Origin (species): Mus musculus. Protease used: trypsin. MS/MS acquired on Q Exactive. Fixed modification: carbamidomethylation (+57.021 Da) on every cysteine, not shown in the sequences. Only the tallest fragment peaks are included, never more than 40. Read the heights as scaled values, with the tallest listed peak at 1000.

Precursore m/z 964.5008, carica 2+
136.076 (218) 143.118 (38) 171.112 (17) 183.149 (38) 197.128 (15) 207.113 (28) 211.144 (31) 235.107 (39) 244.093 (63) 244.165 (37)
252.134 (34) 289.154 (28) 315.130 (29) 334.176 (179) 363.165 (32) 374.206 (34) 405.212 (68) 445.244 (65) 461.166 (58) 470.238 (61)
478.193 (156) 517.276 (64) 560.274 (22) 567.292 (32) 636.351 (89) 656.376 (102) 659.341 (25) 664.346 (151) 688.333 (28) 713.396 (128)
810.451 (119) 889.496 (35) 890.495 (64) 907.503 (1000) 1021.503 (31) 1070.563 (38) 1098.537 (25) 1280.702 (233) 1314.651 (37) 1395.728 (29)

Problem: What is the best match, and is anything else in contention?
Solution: AVYAQDPLYPPGPPAFPK
Match probability: 99%
Competing matches: none found

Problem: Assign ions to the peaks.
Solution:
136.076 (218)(imm. Y) 143.118 (38)(a2) 171.112 (17)(b2) 183.149 (38)(int(PL-CO)) 197.128 (15)(none) 207.113 (28)(int(YA-CO)) 211.144 (31)(int(PL)) 235.107 (39)(int(YA)) 244.093 (63)(int(QD)) 244.165 (37)(y2)
252.134 (34)(int(PPG)) 289.154 (28)(none) 315.130 (29)(int(AQD)) 334.176 (179)(b3) 363.165 (32)(int(YAQ)) 374.206 (34)(y3-NH3) 405.212 (68)(b4) 445.244 (65)(y4-NH3) 461.166 (58)(none) 470.238 (61)(none)
478.193 (156)(int(YAQD)) 517.276 (64)(int(PPGPPA)) 560.274 (22)(none) 567.292 (32)(int(PGPPAF)) 636.351 (89)(none) 656.376 (102)(y6) 659.341 (25)(none) 664.346 (151)(none) 688.333 (28)(none) 713.396 (128)(y7)
810.451 (119)(y8) 889.496 (35)(none) 890.495 (64)(none) 907.503 (1000)(y9) 1021.503 (31)(b9) 1070.563 (38)(y10) 1098.537 (25)(none) 1280.702 (233)(y12) 1314.651 (37)(none) 1395.728 (29)(y13)

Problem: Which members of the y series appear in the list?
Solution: y2, y6, y7, y8, y9, y10, y12 and y13.

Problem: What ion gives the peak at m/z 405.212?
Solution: mz=405.212; ion=b4; description=the first 4 residues (AVYA), charge 1+